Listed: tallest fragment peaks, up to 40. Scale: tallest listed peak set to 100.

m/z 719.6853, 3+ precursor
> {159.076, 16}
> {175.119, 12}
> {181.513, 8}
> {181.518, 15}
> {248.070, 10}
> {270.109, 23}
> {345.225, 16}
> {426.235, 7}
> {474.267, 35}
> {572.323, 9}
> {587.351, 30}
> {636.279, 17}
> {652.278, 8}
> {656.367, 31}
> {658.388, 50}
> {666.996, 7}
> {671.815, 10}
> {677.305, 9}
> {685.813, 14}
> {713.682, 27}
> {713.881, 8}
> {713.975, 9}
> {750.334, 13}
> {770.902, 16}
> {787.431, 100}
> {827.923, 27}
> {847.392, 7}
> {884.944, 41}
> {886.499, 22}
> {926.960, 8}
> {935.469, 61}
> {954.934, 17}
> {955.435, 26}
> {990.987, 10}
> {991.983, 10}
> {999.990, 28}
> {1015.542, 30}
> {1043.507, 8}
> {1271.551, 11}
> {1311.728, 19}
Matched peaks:
787.431	y7
935.469	y17^2
658.388	y6
884.944	y16^2
474.267	y4
656.367	y12^2
587.351	y5
1015.542	y9
999.990	y18^2
827.923	y15^2
713.682	prec-18^3
270.109	b3-18
886.499	y8
1311.728	y12
636.279	b12^2
159.076	b2
770.902	y14^2
345.225	y3
685.813	b13^2
750.334	b14^2
175.119	y1
1271.551	b12
990.987	y18-18^2
572.323	y10^2
677.305	b13-17^2
1043.507	y19^2
713.881	y13^2
926.960	y17-17^2
426.235	int PAKE
666.996	y18^3
Candidate: ASETNNNDPAKEVEALEAVR (0.99)
Calculated mass: 2156.0346 Da
Bond coverage: 17 of 19
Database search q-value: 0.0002
Protein: Protein kinase domain-containing protein (CHLRE_01g002550v5, A0A2K3E4T2)
Position in protein: 117-136
Protein's organism: Chlamydomonas reinhardtii
Order taken from the database: P9-A10, A18-V19

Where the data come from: The sample was sourced from Chlamydomonas reinhardtii. Experimental condition: strain: CC-4422 (dhc1b-3, mt+); genotype: dhc1b-3 temperature-sensitive dynein-2 heavy chain mutant; material: cilia; treatment: 34 °C for 10 hours, in situ DSSO cross-linking; medium: Tris-acetate-phosphate (TAP); extract: DSSO cross-linked peptides, size exclusion chromatography fraction; fraction: SEC C4. Digestion: trypsin. The measurements were made on Orbitrap Eclipse.